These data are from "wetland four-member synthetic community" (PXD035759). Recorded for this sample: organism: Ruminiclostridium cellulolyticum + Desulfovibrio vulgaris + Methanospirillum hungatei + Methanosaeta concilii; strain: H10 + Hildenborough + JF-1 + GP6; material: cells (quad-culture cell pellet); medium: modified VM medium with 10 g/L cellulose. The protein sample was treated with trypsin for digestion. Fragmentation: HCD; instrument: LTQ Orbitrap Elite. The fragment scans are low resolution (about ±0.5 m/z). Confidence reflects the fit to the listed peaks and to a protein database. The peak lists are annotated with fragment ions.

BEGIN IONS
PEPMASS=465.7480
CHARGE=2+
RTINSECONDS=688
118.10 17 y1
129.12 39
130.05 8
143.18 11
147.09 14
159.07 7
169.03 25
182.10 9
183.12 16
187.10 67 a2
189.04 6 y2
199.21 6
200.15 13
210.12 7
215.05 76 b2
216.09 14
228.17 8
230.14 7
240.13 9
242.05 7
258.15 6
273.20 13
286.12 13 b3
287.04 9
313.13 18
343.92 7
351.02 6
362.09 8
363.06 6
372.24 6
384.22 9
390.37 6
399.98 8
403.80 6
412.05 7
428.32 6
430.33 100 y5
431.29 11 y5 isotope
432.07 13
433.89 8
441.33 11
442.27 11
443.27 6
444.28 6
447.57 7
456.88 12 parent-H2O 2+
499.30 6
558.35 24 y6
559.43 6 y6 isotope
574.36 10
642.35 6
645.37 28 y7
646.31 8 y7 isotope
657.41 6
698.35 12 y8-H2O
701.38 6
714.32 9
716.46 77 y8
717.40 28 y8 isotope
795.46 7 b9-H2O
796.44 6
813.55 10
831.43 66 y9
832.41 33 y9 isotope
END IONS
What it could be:
1. VDASKPGSAV: 99%
Modifications: none; Molecular formula: C39H67N11O15; Monoisotopic mass: 929.4818 Da; Mass error: -0.4 ppm; Share of listed intensity explained: 57%; Protein match: Endoglucanase G (celCCG, P37700); Neutral mass: 929.481 Da